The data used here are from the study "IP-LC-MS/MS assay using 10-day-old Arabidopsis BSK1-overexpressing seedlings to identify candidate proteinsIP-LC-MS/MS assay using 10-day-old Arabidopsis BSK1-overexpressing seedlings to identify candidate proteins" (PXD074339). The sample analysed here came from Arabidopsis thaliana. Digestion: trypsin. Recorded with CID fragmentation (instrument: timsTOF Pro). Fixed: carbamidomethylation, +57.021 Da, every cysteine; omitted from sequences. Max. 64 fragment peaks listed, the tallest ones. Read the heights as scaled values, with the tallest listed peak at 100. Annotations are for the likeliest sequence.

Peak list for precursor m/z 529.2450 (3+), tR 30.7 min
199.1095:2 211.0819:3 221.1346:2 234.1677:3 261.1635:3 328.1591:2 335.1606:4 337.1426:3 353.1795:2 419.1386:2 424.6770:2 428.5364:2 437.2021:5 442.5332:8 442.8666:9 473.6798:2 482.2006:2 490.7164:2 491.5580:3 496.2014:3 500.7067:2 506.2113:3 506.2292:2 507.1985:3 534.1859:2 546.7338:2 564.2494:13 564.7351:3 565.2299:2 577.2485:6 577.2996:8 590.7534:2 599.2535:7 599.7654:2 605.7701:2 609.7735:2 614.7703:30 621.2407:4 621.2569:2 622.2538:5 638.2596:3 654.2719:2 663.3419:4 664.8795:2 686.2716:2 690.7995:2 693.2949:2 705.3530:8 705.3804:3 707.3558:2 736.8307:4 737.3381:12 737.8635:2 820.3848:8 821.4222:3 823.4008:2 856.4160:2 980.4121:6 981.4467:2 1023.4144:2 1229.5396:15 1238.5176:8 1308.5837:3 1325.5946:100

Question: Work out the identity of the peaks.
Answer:
  577.2996 y4
  705.3530 y5 +Q
  353.1795 y5++
  820.3848 y6 +D
  980.4121 y7 +C
  490.7164 y7++
  564.2494 y8++ +F
  614.7703 y9++ +T
  1325.5946 y10 +P
  442.5332 y10+++
  736.8307 y11++ +F
  491.5580 y11+++
  261.1635 b2 +IF
  482.2006 y7-NH3++
  605.7701 y9-H2O++
  1308.5837 y10-NH3
  199.1095 int. PT
  506.2113 int. PTFC
  621.2407 int. PTFCD
  442.8666 y10+++ isotope

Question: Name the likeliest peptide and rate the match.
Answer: IFPTFCDQNCRK, 99%